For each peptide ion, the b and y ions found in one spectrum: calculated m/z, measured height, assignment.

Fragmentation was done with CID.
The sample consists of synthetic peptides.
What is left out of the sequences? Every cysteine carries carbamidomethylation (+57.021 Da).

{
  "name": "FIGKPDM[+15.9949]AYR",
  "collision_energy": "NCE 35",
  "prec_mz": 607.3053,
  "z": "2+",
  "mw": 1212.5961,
  "data": [[1066.535, 1, "y9"], [1039.492, 11, "b9"], [953.451, 25, "y8"], [896.429, 2, "y7"], [876.428, 1, "b8"], [805.391, 1, "b7"], [768.334, 100, "y6"], [671.282, 2, "y5"], [658.356, 9, "b6"], [556.255, 13, "y4"], [543.329, 6, "b5"], [533.771, 8, "y9^2+"], [520.250, 1, "b9^2+"], [477.229, 29, "y8^2+"], [448.718, 6, "y7^2+"], [446.276, 6, "b4"], [438.718, 4, "b8^2+"], [409.219, 2, "y3"], [403.199, 1, "b7^2+"], [384.671, 5, "y6^2+"], [338.182, 2, "y2"], [336.145, 1, "y5^2+"], [318.181, 3, "b3"], [272.168, 1, "b5^2+"], [261.160, 5, "b2"], [175.119, 2, "y1"]]
}

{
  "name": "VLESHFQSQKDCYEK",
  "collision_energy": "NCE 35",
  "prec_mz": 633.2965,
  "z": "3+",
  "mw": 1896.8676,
  "data": [[1332.589, 1, "y10"], [1299.633, 1, "b11"], [1185.521, 1, "y9"], [1057.462, 2, "y8"], [1056.511, 1, "b9"], [970.430, 1, "y7"], [928.452, 2, "b8"], [899.907, 19, "y14^2+"], [876.388, 4, "b14^2+"], [843.365, 100, "y13^2+"], [842.371, 3, "y6"], [841.420, 2, "b7"], [811.867, 1, "b13^2+"], [778.844, 30, "y12^2+"], [735.328, 11, "y11^2+"], [730.335, 1, "b12^2+"], [714.276, 4, "y5"], [713.362, 1, "b6"], [666.798, 8, "y10^2+"], [650.320, 4, "b11^2+"], [599.249, 5, "y4"], [593.264, 2, "y9^2+"], [592.807, 1, "b10^2+"], [566.293, 2, "b5"], [529.235, 2, "y8^2+"], [485.719, 1, "y7^2+"], [464.730, 1, "b8^2+"], [439.219, 1, "y3"], [429.234, 1, "b4"], [421.689, 1, "y6^2+"], [357.184, 1, "b6^2+"], [342.202, 1, "b3"], [300.128, 1, "y4^2+"], [276.155, 1, "y2"], [220.113, 1, "y3^2+"], [213.160, 5, "b2"]]
}

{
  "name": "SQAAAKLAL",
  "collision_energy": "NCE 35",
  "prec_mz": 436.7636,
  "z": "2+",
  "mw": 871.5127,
  "data": [[741.425, 25, "b8"], [670.388, 10, "b7"], [657.429, 100, "y7"], [586.392, 33, "y6"], [557.304, 2, "b6"], [515.355, 17, "y5"], [444.318, 7, "y4"], [429.209, 7, "b5"], [393.248, 2, "y8^2+"], [371.216, 12, "b8^2+"], [358.172, 12, "b4"], [335.698, 1, "b7^2+"], [329.218, 1, "y7^2+"], [316.223, 2, "y3"], [293.700, 1, "y6^2+"], [287.135, 22, "b3"], [279.156, 1, "b6^2+"], [258.181, 1, "y5^2+"], [216.098, 51, "b2"], [203.139, 6, "y2"], [132.102, 5, "y1"]]
}

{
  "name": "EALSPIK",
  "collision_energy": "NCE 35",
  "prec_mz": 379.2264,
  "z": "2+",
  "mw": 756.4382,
  "data": [[628.403, 1, "y6"], [611.340, 1, "b6"], [557.366, 3, "y5"], [498.256, 1, "b5"], [444.282, 27, "y4"], [401.203, 1, "b4"], [357.250, 100, "y3"], [314.171, 1, "b3"], [279.186, 4, "y5^2+"], [260.197, 1, "y2"], [222.644, 1, "y4^2+"], [201.087, 5, "b2"], [147.113, 4, "y1"]]
}

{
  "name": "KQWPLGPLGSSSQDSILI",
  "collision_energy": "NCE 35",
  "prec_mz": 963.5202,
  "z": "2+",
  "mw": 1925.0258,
  "data": [[1794.938, 1, "b17"], [1681.854, 3, "b16"], [1669.880, 5, "y16"], [1568.770, 3, "b15"], [1483.800, 21, "y15"], [1481.738, 4, "b14"], [1386.747, 1, "y14"], [1366.711, 4, "b13"], [1273.663, 18, "y13"], [1238.653, 3, "b12"], [1216.642, 9, "y12"], [1151.621, 6, "b11"], [1119.589, 1, "y11"], [1064.589, 6, "b10"], [1006.505, 4, "y10"], [977.557, 3, "b9"], [949.484, 2, "y9"], [920.535, 14, "b8"], [897.973, 100, "b17^2+"], [862.452, 5, "y8"], [841.431, 73, "b16^2+"], [807.451, 2, "b7"], [784.889, 10, "b15^2+"], [775.420, 6, "y7"], [741.373, 8, "b14^2+"], [710.398, 10, "b6"], [688.388, 1, "y6"], [653.377, 16, "b5"], [619.830, 1, "b12^2+"], [576.314, 1, "b11^2+"], [560.329, 1, "y5"], [540.293, 1, "b4"], [489.282, 1, "b9^2+"], [445.302, 1, "y4"], [443.240, 17, "b3"], [358.270, 1, "y3"]]
}

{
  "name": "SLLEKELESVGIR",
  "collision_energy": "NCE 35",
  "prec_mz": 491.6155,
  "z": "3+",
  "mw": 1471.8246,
  "data": [[1185.636, 1, "b11"], [1030.589, 3, "y9"], [1029.546, 5, "b9"], [942.514, 10, "b8"], [902.494, 1, "y8"], [813.472, 7, "b7"], [773.452, 1, "y7"], [700.388, 6, "b6"], [693.404, 1, "y12^2+"], [660.367, 10, "y6"], [649.864, 1, "b12^2+"], [593.322, 5, "b11^2+"], [580.320, 42, "y10^2+"], [571.345, 20, "b5"], [564.811, 21, "b10^2+"], [531.325, 48, "y5"], [515.798, 21, "y9^2+"], [515.277, 8, "b9^2+"], [451.751, 1, "y8^2+"], [444.293, 17, "y4"], [443.250, 8, "b4"], [407.239, 8, "b7^2+"], [387.229, 3, "y7^2+"], [350.697, 1, "b6^2+"], [345.224, 100, "y3"], [330.687, 3, "y6^2+"], [314.207, 11, "b3"], [288.203, 7, "y2"], [286.176, 1, "b5^2+"], [266.166, 10, "y5^2+"], [222.650, 2, "y4^2+"], [201.123, 48, "b2"], [175.119, 4, "y1"], [173.116, 51, "y3^2+"]]
}

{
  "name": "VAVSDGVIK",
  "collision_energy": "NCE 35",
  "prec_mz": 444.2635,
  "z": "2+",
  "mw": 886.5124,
  "data": [[788.451, 14, "y8"], [741.414, 3, "b8"], [717.414, 100, "y7"], [628.330, 2, "b7"], [618.346, 44, "y6"], [531.314, 7, "y5"], [529.262, 1, "b6"], [472.240, 1, "b5"], [416.287, 7, "y4"], [394.729, 2, "y8^2+"], [359.265, 17, "y3"], [359.211, 17, "y7^2+"], [357.213, 3, "b4"], [270.181, 10, "b3"], [266.160, 1, "y5^2+"], [260.197, 2, "y2"], [171.113, 33, "b2"], [147.113, 1, "y1"]]
}

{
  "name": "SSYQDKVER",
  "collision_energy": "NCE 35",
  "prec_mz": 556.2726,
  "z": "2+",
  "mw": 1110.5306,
  "data": [[1024.506, 1, "y8"], [937.474, 29, "y7"], [937.426, 29, "b8"], [808.384, 8, "b7"], [774.410, 41, "y6"], [709.315, 3, "b6"], [646.352, 53, "y5"], [581.220, 12, "b5"], [531.325, 56, "y4"], [512.757, 33, "y8^2+"], [469.241, 100, "y7^2+"], [469.217, 100, "b8^2+"], [466.193, 4, "b4"], [404.695, 4, "b7^2+"], [403.230, 24, "y3"], [387.709, 5, "y6^2+"], [355.161, 4, "b6^2+"], [338.135, 3, "b3"], [323.680, 1, "y5^2+"], [304.162, 14, "y2"], [266.166, 1, "y4^2+"], [175.119, 11, "y1"], [175.071, 11, "b2"]]
}

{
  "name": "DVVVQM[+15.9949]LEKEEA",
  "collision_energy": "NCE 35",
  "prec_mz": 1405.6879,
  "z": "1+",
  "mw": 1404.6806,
  "data": [[1316.640, 39, "b11"], [1290.661, 17, "y11"], [1191.593, 20, "y10"], [1187.598, 90, "b10"], [1092.524, 21, "y9"], [1058.555, 18, "b9"], [993.456, 15, "y8"], [930.460, 81, "b8"], [865.397, 33, "y7"], [801.417, 100, "b7"], [718.362, 35, "y6"], [688.333, 35, "b6"], [605.278, 24, "y5"], [541.298, 19, "b5"], [476.235, 21, "y4"], [413.239, 5, "b4"]]
}

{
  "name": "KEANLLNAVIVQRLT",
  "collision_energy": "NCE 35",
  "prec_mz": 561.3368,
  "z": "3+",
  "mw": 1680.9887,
  "data": [[1165.694, 1, "b11"], [1126.694, 1, "y10"], [1066.625, 8, "b10"], [1013.610, 1, "y9"], [953.541, 33, "b9"], [899.567, 1, "y8"], [854.473, 27, "b8"], [828.530, 6, "y7"], [781.972, 100, "b14^2+"], [777.454, 1, "y14^2+"], [729.462, 77, "y6"], [725.430, 65, "b13^2+"], [677.414, 1, "y12^2+"], [669.393, 8, "b6"], [647.380, 17, "b12^2+"], [620.393, 1, "y11^2+"], [616.378, 66, "y5"], [583.351, 25, "b11^2+"], [556.309, 1, "b5"], [533.816, 45, "b10^2+"], [517.309, 48, "y4"], [507.309, 3, "y9^2+"], [477.274, 80, "b9^2+"], [450.287, 1, "y8^2+"], [443.225, 1, "b4"], [427.740, 38, "b8^2+"], [414.769, 7, "y7^2+"], [392.222, 4, "b7^2+"], [389.251, 22, "y3"], [365.235, 20, "y6^2+"], [335.200, 2, "b6^2+"], [329.182, 1, "b3"], [308.692, 9, "y5^2+"], [278.658, 1, "b5^2+"], [259.158, 1, "y4^2+"], [258.145, 1, "b2"], [233.150, 5, "y2"], [222.116, 1, "b4^2+"]]
}